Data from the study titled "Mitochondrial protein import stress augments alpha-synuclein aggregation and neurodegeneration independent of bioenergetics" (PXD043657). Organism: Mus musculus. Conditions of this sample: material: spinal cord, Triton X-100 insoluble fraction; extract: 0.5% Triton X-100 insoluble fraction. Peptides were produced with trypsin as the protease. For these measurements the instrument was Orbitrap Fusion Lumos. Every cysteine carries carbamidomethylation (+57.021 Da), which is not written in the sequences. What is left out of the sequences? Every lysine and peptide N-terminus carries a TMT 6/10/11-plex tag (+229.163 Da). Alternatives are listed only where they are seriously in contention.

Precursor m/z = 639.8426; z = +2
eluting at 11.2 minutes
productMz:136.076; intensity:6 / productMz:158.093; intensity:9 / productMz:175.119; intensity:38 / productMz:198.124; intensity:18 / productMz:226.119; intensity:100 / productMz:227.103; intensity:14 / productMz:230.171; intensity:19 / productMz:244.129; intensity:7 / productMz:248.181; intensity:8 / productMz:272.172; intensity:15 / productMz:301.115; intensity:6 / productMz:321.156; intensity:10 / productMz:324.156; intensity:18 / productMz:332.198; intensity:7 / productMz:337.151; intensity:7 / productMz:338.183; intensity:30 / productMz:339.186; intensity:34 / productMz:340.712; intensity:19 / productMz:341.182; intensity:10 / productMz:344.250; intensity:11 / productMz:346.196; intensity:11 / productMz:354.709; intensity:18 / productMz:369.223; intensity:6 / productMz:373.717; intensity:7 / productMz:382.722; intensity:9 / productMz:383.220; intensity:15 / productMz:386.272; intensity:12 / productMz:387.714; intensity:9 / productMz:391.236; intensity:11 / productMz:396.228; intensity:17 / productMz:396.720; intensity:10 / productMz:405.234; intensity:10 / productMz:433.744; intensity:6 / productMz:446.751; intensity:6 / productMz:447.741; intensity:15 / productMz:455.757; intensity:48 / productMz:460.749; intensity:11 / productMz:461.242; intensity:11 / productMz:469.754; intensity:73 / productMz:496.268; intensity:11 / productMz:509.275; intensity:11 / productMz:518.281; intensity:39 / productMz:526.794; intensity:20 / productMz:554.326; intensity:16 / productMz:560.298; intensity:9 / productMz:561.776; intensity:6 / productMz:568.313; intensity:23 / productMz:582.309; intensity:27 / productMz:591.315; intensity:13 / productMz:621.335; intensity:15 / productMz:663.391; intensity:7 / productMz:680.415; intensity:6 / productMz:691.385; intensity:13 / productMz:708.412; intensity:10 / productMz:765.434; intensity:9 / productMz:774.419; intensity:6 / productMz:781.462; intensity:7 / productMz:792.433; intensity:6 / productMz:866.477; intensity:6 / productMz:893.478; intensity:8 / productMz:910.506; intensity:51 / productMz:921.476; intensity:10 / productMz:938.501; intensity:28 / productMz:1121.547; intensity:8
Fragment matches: 244.129 = y2+ +QP, 341.182 = y3+ +P, 386.272 = b1+ +R, 708.412 = b4+ +QGH, 354.709 = b4++, 405.234 = b5++ +T, 938.501 = b6+ +E, 469.754 = b6++, 518.281 = b7++ +P, 582.309 = b8++ +Q, 226.119 = y2-H2O+, 227.103 = y2-NH3+, 324.156 = y3-NH3+, 554.326 = b3-NH3+, 691.385 = b4-NH3+, 346.196 = b4-NH3++, 792.433 = b5-NH3+, 396.228 = b5-H2O++, 396.720 = b5-NH3++, 921.476 = b6-NH3+, 460.749 = b6-H2O++, 461.242 = b6-NH3++, 509.275 = b7-H2O++, 680.415 = a4+, 910.506 = a6+, 230.171 = intact tag
Proposed peptide: RQGHTEPQP
Estimated probability: 99%
Modified residues: only the fixed ones
Mass error: +2.1 ppm
Share of listed intensity explained: 53%
Cleavages seen: 6 of 8
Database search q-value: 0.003
Species: Mus musculus
Precursor neutral mass: 1277.671 Da